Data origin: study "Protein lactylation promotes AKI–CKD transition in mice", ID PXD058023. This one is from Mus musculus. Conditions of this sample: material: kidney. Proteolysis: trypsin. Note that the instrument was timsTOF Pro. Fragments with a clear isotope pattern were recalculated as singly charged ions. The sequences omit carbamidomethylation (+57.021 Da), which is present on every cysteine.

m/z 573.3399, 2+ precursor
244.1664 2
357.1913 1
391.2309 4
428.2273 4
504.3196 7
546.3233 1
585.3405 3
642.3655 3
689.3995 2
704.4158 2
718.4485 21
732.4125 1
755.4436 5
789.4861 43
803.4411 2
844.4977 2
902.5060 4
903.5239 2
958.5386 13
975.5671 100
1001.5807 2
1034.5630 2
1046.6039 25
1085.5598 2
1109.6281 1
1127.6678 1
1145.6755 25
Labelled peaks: 975.5671 = y7; 789.4861 = y6; 1145.6755 = parent; 1046.6039 = y8; 718.4485 = y5; 958.5386 = y7-NH3; 504.3196 = y4; 755.4436 = b6; 902.5060 = b7; 391.2309 = y3; 428.2273 = b4; 585.3405 = int(WAK[hydroxyisobutyryl]L); 642.3655 = b5; 244.1664 = y2; 357.1913 = b3
Candidate sequences:
1) VAWAK[hydroxyisobutyryl]LFPK, probability 90%
Modified residues: hydroxyisobutyrylation on K5; Elemental formula: C58H88N12O12; Monoisotopic mass: 1144.6645 Da; Precursor mass error: +0.7 ppm; Backbone bonds with an ion: 7 of 8; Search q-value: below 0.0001; Protein match: Mitogen-activated protein kinase 3 (Mapk3, Q63844); Protein positions: 291-299; Taxon: Mus musculus